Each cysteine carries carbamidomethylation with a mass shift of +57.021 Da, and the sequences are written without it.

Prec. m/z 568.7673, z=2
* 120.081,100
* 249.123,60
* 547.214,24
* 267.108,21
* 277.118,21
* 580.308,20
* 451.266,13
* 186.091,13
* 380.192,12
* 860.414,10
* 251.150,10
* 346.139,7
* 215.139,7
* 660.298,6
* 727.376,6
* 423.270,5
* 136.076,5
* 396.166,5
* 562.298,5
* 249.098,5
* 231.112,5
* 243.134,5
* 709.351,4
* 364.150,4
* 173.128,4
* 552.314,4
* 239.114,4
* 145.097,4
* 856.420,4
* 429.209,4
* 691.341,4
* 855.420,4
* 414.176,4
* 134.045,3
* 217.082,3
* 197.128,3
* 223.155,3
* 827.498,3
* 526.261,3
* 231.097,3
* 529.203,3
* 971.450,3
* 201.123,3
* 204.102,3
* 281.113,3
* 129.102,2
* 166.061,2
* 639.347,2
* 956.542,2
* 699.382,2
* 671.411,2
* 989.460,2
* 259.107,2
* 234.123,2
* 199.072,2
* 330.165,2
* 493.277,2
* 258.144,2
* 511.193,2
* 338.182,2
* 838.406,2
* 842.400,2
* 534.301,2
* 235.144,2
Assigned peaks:
ion	m/z
F immonium	120.081
y1	134.045
int SI-CO	173.128
int ES-H2O	199.072
int SI	201.123
int ES	217.082
int IH-CO	223.155
int HE-CO	239.114
int HE-H2O	249.098
a2	249.123
int IH	251.150
b2-H2O	259.107
int HE	267.108
b2	277.118
y2	281.113
int ESI	330.165
b3-H2O	346.139
b3	364.150
int IHE	380.192
int HEF-H2O	396.166
int HEF	414.176
int SIIH	451.266
int IIHE	493.277
y4-H2O	529.203
y4	547.214
y5	660.298
a6	699.382
b6	727.376
b7-H2O	838.406
y7-H2O	842.400
b7	856.420
y7	860.414
y8-H2O	971.450
y8	989.460
Leading candidate: FESIIHEFD - very high
Chemical formula: C53H73N11O17
Calculated mass: 1135.5186 Da
Share of listed intensity explained: 74%
Organism: Saccharomyces cerevisiae
Specificity: one end was not made by the enzyme
Order not fixed by the main ion series: none

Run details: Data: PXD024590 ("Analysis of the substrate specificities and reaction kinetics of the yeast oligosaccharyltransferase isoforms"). Organism(s): Saccharomyces cerevisiae. Sample details: strain: BY4742 derivative; material: purified oligosaccharyltransferase complex; genotype: OST3 complex only (ost6 deletion, OST3 overexpression, OST4-1D4 tag); extract: tryptic peptides, EndoH deglycosylated. The digesting enzyme was trypsin. For these measurements the instrument was Q Exactive and fragmentation was done by HCD.